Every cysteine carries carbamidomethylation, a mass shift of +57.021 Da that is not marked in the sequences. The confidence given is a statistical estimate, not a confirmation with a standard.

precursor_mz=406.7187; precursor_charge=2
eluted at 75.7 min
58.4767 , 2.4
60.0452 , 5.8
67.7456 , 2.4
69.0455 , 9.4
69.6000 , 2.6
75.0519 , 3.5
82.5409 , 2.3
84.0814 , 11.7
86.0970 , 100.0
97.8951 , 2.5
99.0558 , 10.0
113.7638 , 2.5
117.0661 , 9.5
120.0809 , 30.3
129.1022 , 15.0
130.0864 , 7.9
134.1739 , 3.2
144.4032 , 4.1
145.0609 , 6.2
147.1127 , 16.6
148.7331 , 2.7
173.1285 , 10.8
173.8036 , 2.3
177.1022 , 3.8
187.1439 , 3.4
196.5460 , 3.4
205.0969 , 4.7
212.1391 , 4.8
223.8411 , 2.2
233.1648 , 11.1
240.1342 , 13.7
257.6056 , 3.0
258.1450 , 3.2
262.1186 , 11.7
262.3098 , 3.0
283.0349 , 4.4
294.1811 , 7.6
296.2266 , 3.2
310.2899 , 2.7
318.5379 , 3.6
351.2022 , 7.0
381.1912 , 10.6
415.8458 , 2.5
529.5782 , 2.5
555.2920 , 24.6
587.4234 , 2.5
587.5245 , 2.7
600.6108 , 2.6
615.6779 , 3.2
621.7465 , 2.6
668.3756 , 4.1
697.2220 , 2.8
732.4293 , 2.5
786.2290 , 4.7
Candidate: GSLFGGFK
Reliability: 0.99
Precursor error: +0.0 ppm
Explained intensity: 66%
Backbone bonds with an ion: 5 of 7
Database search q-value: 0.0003
From protein: Alcohol dehydrogenase 1 (LOC115566466, A0A671WN04)
Location: 317-324
Taxon: Sparus aurata
Stretches of unproven order: G1-S2, F4-G5
Fragment matches: 147.1127 (y1), 294.1811 (y2), 351.2022 (y3), 555.2920 (y5), 668.3756 (y6), 145.0609 (b2), 258.1450 (b3), 129.1022 (y1-H2O), 130.0864 (y1-NH3), 240.1342 (b3-H2O), 117.0661 (a2), 177.1022 (FG-CO internal), 205.0969 (FG internal), 262.1186 (FGG internal), 60.0452 (immonium S), 84.0814 (immonium K-NH3), 86.0970 (immonium L/I), 120.0809 (immonium F)

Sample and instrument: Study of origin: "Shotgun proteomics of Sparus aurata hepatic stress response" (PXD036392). The origin of the sample is Sparus aurata. The protease here was trypsin. The instrument used was Q Exactive.